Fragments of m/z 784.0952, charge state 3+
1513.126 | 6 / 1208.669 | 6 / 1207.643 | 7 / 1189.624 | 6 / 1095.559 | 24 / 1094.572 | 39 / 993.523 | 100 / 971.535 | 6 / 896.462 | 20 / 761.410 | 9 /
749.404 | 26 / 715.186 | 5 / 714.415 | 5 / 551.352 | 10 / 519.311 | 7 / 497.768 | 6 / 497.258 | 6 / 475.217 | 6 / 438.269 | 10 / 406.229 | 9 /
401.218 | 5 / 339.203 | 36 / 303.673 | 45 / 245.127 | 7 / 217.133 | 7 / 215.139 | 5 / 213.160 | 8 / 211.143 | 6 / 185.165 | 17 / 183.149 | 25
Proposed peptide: ATPIQVLYAWLTPFTEITSAK
Posterior probability: 90%
PTMs: none; Theoretical neutral mass: 2349.2620 Da; Intensity explained: 77%; Bond coverage: 7 of 20; From protein: PDZ domain-containing protein (IGS65_005330, A0AAX1K0X9); Position in protein: 68-88; Order taken from the database: A1-W10, T15-E16, T18-K21
Fragment assignments:
183.149	PI-CO internal
185.165	VL-CO internal
211.143	PI internal
213.160	VL internal
215.139	LT internal
217.133	PF-CO internal
245.127	PF internal
339.203	PIQ internal
401.218	WLT internal
406.229	y4+
438.269	PIQV internal
475.217	PFTE internal
497.258	y9++
519.311	y5+
551.352	PIQVL internal
714.415	PIQVLY internal
749.404	y7+
896.462	y8+
993.523	y9+
1094.572	y10+
1189.624	y11-H2O+
1207.643	y11+

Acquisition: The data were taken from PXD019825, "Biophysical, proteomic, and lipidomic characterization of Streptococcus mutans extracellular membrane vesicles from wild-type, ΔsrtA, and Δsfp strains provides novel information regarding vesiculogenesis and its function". Taxonomy: Streptococcus mutans serotype C. Recorded for this sample: material: cytoplasmic membrane; medium: Terleckyj defined medium; genotype: wild type. Peptides were generated by digestion with trypsin. These spectra were measured on Q Exactive HF.